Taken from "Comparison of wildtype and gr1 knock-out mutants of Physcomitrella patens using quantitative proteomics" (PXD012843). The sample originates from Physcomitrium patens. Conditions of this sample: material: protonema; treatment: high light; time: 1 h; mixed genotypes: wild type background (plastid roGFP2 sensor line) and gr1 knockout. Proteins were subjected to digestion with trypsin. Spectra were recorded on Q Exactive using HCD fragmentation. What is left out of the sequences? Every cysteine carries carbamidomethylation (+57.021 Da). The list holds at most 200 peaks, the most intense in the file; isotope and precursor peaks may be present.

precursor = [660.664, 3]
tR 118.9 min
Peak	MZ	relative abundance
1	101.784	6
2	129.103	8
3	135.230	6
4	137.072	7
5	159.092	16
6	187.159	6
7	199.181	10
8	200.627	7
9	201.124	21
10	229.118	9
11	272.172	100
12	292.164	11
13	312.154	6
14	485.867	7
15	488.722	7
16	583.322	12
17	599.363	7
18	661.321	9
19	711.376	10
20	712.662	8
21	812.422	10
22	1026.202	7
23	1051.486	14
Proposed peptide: VEWTEHSVTVTGAPVDPR (prob. 90%)
Modifications: none
Explained intensity: 69%
Bonds covered: 5 of 17
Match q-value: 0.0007
Protein match: 3-phosphoshikimate 1-carboxyvinyltransferase (LOC112273460, A0A7I4BZZ3)
Residues: 387-404
Taxon: Physcomitrium patens
Observed mass: 1978.970 Da
Residues the ladder does not order: V1-E2, W3-V10, G12-A13, P14-D16, P17-R18
Peaks accounted for:
159.09 → W immonium
201.12 → a2
229.12 → b2
272.17 → y2
292.16 → y5^2
312.15 → int(PVD)
583.32 → y5
711.38 → y7
812.42 → y8
1051.49 → b9-H2O